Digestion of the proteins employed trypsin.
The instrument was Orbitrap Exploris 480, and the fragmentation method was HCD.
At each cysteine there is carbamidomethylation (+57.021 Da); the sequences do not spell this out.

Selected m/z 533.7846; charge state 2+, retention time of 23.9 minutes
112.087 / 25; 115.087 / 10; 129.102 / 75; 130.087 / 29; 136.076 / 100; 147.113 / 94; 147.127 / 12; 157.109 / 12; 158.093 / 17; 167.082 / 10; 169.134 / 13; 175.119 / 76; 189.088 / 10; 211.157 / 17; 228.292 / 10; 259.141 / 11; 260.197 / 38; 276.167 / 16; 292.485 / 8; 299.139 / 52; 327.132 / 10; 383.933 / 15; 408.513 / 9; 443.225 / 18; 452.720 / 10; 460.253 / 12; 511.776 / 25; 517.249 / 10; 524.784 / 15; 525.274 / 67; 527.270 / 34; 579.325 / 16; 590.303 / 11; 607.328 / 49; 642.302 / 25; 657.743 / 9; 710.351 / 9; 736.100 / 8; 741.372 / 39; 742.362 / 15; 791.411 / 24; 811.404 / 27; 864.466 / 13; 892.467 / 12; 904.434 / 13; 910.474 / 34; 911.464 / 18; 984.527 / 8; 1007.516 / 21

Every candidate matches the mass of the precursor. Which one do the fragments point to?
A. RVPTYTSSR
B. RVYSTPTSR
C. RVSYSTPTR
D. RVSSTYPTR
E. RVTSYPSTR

Chosen: E (RVTSYPSTR). Per candidate, the matched b and y ions number 4 for A, 6 for B, 6 for C, 6 for D and 9 for E.

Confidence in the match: 0.99
Identified fragments: [(136.076, "immonium Y"), (175.119, "y1"), (525.274, "p-17^2+"), (607.328, "b5"), (910.474, "y8"), (811.404, "y7"), (112.087, "immonium R-17"), (791.411, "b7"), (443.225, "y4-17"), (158.093, "y1-17"), (276.167, "y2"), (524.784, "p-18^2+"), (864.466, "a8"), (157.109, "y1-18"), (892.467, "b8"), (460.253, "y4"), (259.141, "y2-17"), (590.303, "b5-17"), (189.088, "internal-TS"), (710.351, "y6")]